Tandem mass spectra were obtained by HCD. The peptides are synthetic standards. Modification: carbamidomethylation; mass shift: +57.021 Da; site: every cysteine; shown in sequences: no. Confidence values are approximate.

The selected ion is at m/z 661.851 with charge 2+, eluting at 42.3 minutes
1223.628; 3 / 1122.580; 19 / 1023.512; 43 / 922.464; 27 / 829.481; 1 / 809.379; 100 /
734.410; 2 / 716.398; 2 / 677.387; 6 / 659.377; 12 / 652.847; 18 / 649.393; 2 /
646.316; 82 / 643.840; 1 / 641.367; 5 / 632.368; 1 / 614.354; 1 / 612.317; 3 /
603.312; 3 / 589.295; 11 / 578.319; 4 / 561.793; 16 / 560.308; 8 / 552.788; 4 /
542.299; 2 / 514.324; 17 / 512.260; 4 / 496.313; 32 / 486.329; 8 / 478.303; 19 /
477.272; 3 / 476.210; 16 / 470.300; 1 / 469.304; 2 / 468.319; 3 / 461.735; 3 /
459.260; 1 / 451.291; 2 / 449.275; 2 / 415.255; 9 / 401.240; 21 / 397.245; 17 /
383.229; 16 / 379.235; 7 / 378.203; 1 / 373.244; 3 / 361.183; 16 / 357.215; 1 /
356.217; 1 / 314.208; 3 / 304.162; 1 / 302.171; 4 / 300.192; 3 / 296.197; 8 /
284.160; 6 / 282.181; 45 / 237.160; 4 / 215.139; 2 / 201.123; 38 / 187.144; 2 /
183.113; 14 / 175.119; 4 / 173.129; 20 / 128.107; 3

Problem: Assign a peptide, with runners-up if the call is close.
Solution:
  VTVTLYGLDGER	high

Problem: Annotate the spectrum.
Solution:
a2	173.129
y1	175.119
b2-H2O	183.113
internal TL-CO	187.144
b2	201.123
internal TL	215.139
b3-H2O	282.181
internal TVT-H2O	284.160
internal VTL-H2O	296.197
b3	300.192
internal TVT	302.171
y2	304.162
internal VTL	314.208
y3	361.183
a4	373.244
internal TLY	378.203
b4-H2O	383.229
b4	401.240
internal TVTL	415.255
y8^2	461.735
y4	476.210
internal VTLY	477.272
a5	486.329
b5-H2O	496.313
y9^2	512.260
b5	514.324
y10-H2O^2	552.788
y10^2	561.793
y5	589.295
y11-H2O^2	603.312
y11^2	612.317
y6	646.316
a6	649.393
prec-H2O^2	652.847
b6-H2O	659.377
b6	677.387
b7-H2O	716.398
b7	734.410
y7	809.379
b8-H2O	829.481
y8	922.464
y9	1023.512
y10	1122.580
y11	1223.628

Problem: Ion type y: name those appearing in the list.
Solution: y1, y2, y3, y4, y5, y6, y7, y8, y9, y10 and y11.

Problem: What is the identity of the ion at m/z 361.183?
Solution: The ion observed at m/z 361.183 is y3. It represents the last 3 residues (GER), charge 1+.

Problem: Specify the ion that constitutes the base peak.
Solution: m/z 809.379 corresponds to y7, i.e. the last 7 residues (YGLDGER), charge 1+.

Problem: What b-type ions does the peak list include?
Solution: b2, b3, b4, b5, b6 and b7.